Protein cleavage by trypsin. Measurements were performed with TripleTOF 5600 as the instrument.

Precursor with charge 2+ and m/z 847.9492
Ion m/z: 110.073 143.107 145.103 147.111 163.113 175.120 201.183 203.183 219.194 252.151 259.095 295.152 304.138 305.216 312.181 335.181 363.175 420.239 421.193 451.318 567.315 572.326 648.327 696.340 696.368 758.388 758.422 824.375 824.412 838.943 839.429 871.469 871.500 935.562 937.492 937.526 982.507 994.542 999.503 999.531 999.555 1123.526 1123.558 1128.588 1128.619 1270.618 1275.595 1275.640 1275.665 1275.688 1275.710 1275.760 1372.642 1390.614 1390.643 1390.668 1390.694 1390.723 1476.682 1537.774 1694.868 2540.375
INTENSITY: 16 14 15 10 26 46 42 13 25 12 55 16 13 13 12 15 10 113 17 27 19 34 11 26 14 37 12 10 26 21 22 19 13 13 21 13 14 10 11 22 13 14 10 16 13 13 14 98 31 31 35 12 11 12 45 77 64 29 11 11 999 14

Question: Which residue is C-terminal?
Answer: Arginine, symbol R.

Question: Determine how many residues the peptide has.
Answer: The peptide has 11 residues.

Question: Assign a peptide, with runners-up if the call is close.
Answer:
1. (itraq8)-DFEQIGEFLHR, confident, 99%

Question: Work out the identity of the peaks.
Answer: p 1694.868 | b1 420.239 | y10 1275.640 | y1 175.120 | y6 758.388 | y4 572.326 | b3 696.340 | b4 824.412 | p-NH3^2+ 839.429 | y8 999.531 | p-H2O^2+ 838.943 | b5 937.492 | b2 567.315 | y7 871.469 | imm(H) 110.073 | y9 1128.588 | y2-NH3 295.152 | y8-NH3 982.507 | b8 1270.618 | y2 312.181 | b7 1123.558

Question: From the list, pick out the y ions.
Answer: y1, y2, y4, y6, y7, y8, y9 and y10.

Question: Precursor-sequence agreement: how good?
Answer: The calculated value is m/z 847.9438, and the resulting error is +6.4 ppm.